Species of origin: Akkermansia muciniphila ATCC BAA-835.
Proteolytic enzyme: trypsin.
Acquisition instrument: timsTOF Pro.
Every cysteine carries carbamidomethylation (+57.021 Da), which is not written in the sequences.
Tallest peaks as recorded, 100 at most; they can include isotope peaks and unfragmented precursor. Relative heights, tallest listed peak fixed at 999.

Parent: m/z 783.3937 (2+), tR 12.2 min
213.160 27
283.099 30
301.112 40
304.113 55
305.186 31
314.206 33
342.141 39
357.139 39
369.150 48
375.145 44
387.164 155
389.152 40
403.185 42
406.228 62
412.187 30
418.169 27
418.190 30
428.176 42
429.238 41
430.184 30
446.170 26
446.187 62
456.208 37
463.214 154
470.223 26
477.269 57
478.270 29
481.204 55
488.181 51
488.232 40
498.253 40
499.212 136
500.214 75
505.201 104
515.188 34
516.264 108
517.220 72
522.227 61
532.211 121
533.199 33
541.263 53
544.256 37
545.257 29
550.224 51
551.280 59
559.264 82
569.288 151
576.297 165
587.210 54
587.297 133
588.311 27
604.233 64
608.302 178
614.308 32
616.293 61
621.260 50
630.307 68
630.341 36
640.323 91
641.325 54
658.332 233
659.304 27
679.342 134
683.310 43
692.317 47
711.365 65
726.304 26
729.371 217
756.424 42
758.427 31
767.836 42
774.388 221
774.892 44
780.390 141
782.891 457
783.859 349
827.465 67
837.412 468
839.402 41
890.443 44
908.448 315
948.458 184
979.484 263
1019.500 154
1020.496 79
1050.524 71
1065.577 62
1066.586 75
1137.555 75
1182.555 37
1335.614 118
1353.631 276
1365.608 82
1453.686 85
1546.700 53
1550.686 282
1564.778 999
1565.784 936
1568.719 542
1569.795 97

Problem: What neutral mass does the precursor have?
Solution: 1564.773 Da, from (m/z − 1.00728) × 2.

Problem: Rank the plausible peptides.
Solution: LVTDSAAAGTAMATGTK (near certain)

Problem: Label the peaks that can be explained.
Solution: 1565.784 precursor, 837.412 y9, 908.448 y10, 1353.631 y15, 979.484 y11, 658.332 b7, 774.388 precursor-H2O^2, 729.371 b8, 608.302 y6, 569.288 y13^2, 780.390 y8, 679.342 y7, 587.297 b6, 1335.614 y15-H2O, 516.264 b5, 640.323 b7-H2O, 1137.555 y13, 1050.524 y12, 711.365 b8-H2O, 406.228 y4, 477.269 y5, 304.113 int TDS, 641.325 b7-H2O iso1, 774.892 precursor-H2O^2 iso1, 890.443 y10-H2O, 429.238 b4, 498.253 b5-H2O, 630.341 a7, 314.206 b3, 305.186 y3, 478.270 y5 iso1, 213.160 b2

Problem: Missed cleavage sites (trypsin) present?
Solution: None.

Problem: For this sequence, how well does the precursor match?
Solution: The computed m/z is 783.3956; the error is therefore -2.4 ppm.